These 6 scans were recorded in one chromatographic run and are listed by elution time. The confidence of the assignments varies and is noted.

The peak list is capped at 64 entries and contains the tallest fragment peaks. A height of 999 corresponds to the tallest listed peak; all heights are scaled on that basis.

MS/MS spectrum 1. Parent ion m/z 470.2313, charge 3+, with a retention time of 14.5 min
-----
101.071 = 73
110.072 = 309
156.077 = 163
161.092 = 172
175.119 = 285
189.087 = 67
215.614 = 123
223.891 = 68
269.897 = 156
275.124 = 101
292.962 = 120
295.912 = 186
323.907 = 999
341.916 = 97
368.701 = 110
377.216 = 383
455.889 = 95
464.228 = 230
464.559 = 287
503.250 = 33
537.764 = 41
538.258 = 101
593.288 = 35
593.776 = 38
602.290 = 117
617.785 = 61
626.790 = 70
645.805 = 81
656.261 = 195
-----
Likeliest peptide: TSQSHDRRHER
Chance of being right: 90%
Not ruled out: none
Mods: none; Molecular formula: C54H89N25O20; Monoisotopic mass: 1407.6716 Da; Error: +0.4 ppm; Bond coverage: 4 of 10
Fragment ions: y(1) at 175.119, y(5) 2+ at 377.216, y(7) 2+ at 503.250, b(2) at 189.087, b(6) at 656.261, b(10) 2+ at 617.785, y(5)-NH3 2+ at 368.701, y(8)-H2O 2+ at 537.764, y(8)-NH3 2+ at 538.258, y(9)-NH3 2+ at 602.290, y(10)-NH3 2+ at 645.805, a(2) at 161.092, precursor-H2O 3+ at 464.228, precursor-NH3 3+ at 464.559, imm Q at 101.071, imm H at 110.072

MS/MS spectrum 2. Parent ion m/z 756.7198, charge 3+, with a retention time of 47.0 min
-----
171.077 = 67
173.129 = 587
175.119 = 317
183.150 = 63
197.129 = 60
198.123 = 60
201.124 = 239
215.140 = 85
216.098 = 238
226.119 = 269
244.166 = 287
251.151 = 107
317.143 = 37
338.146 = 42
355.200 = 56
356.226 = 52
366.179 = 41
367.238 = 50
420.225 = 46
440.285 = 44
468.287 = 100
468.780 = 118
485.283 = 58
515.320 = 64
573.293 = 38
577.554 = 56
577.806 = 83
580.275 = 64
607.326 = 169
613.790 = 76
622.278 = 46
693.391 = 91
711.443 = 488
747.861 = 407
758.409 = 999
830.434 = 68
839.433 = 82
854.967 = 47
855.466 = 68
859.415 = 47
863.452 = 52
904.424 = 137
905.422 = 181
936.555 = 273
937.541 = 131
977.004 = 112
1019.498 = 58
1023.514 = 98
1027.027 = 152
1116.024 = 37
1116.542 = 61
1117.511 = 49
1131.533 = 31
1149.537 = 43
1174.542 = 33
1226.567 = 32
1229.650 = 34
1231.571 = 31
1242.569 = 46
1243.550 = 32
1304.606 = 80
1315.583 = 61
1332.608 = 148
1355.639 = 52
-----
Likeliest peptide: TNTDQESRLESAPQPVTGLPK
Chance of being right: 90%
Not ruled out: none
Mods: none; Molecular formula: C95H158N28O36; Monoisotopic mass: 2267.1394 Da; Error: -0.8 ppm; Bond coverage: 8 of 20
Fragment ions: y(2) at 244.166, y(5) at 515.320, y(7) at 711.443, y(7) 2+ at 356.226, y(9) at 936.555, y(9) 2+ at 468.780, y(16) 2+ at 854.967, y(19) 2+ at 1027.027, b(2) at 216.098, b(3) at 317.143, b(10) at 1174.542, b(12) at 1332.608, b(11)-H2O at 1243.550, b(11)-H2O 2+ at 622.278, b(12)-NH3 at 1315.583, a(12) at 1304.606, internal PVTG at 355.200, y(16) 2+ 13C at 855.466

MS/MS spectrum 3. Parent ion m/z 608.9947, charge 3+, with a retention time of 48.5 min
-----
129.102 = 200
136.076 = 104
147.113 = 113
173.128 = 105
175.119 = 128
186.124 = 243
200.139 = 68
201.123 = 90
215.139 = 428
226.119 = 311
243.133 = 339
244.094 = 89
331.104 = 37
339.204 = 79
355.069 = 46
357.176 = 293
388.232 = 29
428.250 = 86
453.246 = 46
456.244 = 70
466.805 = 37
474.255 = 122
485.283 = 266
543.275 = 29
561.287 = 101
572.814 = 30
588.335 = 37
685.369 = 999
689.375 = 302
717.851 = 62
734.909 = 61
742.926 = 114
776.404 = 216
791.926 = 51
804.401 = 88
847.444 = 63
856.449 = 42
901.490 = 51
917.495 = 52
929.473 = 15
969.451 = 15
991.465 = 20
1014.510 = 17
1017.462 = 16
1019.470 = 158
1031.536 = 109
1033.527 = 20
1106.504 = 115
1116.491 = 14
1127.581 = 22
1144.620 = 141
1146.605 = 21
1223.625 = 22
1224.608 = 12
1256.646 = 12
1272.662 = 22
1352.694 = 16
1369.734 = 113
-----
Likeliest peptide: LENVPQLNLDKSPTEK
Chance of being right: 99%
Not ruled out: none
Mods: none; Molecular formula: C79H133N21O28; Monoisotopic mass: 1823.9629 Da; Error: -0.3 ppm; Bond coverage: 12 of 15
Fragment ions: y(1) at 147.113, y(4) at 474.255, y(5) at 561.287, y(6) at 689.375, y(7) at 804.401, y(8) at 917.495, y(9) at 1031.536, y(10) at 1144.620, y(10) 2+ at 572.814, y(12) at 1369.734, y(12) 2+ at 685.369, y(13) 2+ at 734.909, y(14) 2+ at 791.926, y(15) 2+ at 856.449, b(2) at 243.133, b(3) at 357.176, b(4) at 456.244, y(1)-H2O at 129.102, y(5)-H2O at 543.275, y(9)-NH3 at 1014.510, y(10)-NH3 at 1127.581, y(12)-NH3 at 1352.694, y(15)-H2O 2+ at 847.444, a(2) at 215.139, a(4) at 428.250, internal PQ at 226.119, internal EN at 244.094, internal PQL at 339.204, internal PQLN at 453.246

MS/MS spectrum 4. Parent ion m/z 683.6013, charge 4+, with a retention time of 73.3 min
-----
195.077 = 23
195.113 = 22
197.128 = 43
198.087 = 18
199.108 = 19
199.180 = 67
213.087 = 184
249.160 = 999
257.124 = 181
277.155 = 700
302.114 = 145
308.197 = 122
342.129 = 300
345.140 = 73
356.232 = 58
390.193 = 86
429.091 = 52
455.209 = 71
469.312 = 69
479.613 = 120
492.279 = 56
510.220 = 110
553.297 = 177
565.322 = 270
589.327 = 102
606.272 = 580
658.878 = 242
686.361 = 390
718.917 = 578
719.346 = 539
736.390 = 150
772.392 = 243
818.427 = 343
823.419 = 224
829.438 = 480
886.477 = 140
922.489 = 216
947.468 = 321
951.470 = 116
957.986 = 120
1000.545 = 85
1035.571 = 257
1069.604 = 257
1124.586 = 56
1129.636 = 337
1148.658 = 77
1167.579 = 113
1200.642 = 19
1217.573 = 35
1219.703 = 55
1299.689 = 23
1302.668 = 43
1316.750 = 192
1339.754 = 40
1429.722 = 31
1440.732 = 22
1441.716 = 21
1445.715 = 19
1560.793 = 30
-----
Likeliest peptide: SAGELKEMQDKIVNLQEVLSENEK
Chance of being right: 90%
Not ruled out: none
Mods: none; Molecular formula: C115H195N31O43S; Monoisotopic mass: 2730.3746 Da; Error: +0.6 ppm; Bond coverage: 9 of 23
Fragment ions: y(3) at 390.193, y(5) at 606.272, y(6) at 719.346, y(7) at 818.427, y(8) at 947.468, y(11) at 1302.668, b(4) at 345.140, b(11) at 1217.573, b(13) at 1429.722, b(14) 2+ at 772.392, b(3)-H2O at 198.087
Looks chimeric with: YILPDEPAIIVHPNWAAK (3+), giving b(2) at 277.155, y(6) at 686.361, y(7) at 823.419, y(8) at 922.489, y(9) at 1035.571, y(10) at 1148.658, y(12) at 1316.750

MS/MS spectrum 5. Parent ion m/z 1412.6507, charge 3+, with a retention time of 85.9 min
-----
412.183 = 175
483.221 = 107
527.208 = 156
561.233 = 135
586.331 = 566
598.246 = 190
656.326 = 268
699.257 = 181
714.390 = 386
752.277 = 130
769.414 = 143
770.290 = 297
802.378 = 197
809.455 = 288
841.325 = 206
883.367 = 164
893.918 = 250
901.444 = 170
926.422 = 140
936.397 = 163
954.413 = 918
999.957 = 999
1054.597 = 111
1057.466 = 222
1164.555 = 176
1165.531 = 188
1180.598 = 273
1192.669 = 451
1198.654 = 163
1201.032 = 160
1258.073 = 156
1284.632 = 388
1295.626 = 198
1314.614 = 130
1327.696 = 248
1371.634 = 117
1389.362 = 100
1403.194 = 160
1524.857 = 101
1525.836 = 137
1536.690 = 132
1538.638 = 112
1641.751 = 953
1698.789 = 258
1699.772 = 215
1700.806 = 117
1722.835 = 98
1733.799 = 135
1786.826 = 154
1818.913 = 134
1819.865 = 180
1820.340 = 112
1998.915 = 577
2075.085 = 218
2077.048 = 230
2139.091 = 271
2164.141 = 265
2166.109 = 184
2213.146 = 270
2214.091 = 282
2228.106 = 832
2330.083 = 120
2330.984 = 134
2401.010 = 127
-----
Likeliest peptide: APGEQDGDALPLGSSVDILATDDPDFTQDDQQDTRIYEK
Chance of being right: 90%
Not ruled out: none
Mods: none; Molecular formula: C179H275N47O72; Monoisotopic mass: 4234.9302 Da; Error: +0.0 ppm; Bond coverage: 15 of 38
Fragment ions: y(6) at 809.455, y(9) at 1180.598, y(10) at 1295.626, y(14) at 1786.826, y(14) 2+ at 893.918, y(16) at 1998.915, y(16) 2+ at 999.957, y(17) 2+ at 1057.466, y(20) at 2401.010, y(20) 2+ at 1201.032, y(23) 2+ at 1371.634, y(27) 2+ at 1536.690, y(29) 2+ at 1641.751, y(31) 2+ at 1733.799, y(33) 2+ at 1819.865, b(5) at 483.221, b(6) at 598.246, b(8) at 770.290, b(9) at 841.325, b(10) at 954.413, b(12) at 1164.555, b(18) at 1722.835, b(8)-H2O at 752.277, b(10)-H2O at 936.397, a(10) at 926.422, internal PGEQ at 412.183, internal PGEQD at 527.208

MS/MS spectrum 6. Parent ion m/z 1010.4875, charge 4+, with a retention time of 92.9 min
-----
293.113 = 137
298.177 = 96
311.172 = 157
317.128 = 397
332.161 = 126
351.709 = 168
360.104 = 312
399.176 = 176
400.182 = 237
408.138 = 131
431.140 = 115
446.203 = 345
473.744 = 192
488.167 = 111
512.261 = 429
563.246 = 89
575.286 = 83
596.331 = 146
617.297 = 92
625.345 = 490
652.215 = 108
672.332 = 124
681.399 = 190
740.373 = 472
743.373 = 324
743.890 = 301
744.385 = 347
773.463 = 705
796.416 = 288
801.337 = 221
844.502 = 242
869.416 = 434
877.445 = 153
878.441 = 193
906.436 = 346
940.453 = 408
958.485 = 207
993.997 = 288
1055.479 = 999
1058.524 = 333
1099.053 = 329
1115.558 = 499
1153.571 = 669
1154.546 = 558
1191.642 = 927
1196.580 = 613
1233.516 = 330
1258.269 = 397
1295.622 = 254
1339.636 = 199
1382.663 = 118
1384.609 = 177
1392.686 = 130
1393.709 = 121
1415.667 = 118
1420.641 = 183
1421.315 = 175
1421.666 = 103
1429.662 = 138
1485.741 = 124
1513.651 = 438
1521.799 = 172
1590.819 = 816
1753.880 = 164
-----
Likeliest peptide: NMAYTGYPTAYPAAAPAYNPSLYPTNSPSYAPATLLMK
Chance of being right: 60%
Not ruled out: none
Fragment ions: y(7) at 773.463, y(8) at 844.502, y(11) at 1191.642, y(11) 2+ at 596.331, y(15) at 1590.819, y(16) at 1753.880, y(16) 2+ at 877.445, b(3) at 317.128, b(7) at 801.337, b(11) at 1233.516, b(13)-NH3 at 1384.609, internal PSL at 298.177, internal PAAA at 311.172, internal AYP at 332.161, internal PTNS at 400.182, internal PAYN at 446.203

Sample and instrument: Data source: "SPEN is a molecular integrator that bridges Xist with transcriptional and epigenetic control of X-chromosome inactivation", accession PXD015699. Organism: Mus musculus. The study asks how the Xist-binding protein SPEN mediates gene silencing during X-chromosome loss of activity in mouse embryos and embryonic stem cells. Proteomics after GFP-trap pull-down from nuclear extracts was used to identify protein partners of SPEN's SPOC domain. Sample details: material: nuclear extract; extract: GFP-trap immunoprecipitate. The protease here was trypsin. Instrument used: Q Exactive HF-X. Fragmentation used: HCD.